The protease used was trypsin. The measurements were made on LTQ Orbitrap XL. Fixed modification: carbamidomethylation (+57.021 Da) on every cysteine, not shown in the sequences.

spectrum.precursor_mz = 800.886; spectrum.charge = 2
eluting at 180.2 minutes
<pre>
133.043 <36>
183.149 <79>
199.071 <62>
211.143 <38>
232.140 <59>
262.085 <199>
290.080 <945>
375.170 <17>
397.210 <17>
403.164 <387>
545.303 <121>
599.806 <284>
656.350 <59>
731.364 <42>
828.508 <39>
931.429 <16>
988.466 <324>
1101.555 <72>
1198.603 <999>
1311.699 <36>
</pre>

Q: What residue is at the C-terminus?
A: That is arginine (R).

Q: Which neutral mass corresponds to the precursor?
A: 1599.757 Da [(m/z − 1.00728) × 2].

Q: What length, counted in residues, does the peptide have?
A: The peptide is 15 residues long.

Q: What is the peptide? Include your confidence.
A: CELPLGEAADALEGR
How sure: 99%

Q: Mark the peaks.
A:
133.04,a1+
183.15,int(LP-CO)
211.14,int(LP)
232.14,y2+
262.09,a2+
290.08,b2+
375.17,a3+
397.21,int(PLGE)
403.16,b3+
545.30,y5+
599.81,y12++
656.35,y13++
731.36,y7+
988.47,y10+
1101.56,y11+
1198.60,y12+
1311.70,y13+

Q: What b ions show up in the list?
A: b2 and b3.

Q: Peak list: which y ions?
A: y2, y5, y7, y10, y11, y12 and y13.

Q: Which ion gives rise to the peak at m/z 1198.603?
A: The peak at m/z 1198.603 is the ion y12+, which here means the last 12 residues (PLGEAADALEGR), charge 1+.

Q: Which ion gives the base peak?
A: The peak at m/z 1198.603 is the ion y12+, which here means the last 12 residues (PLGEAADALEGR), charge 1+.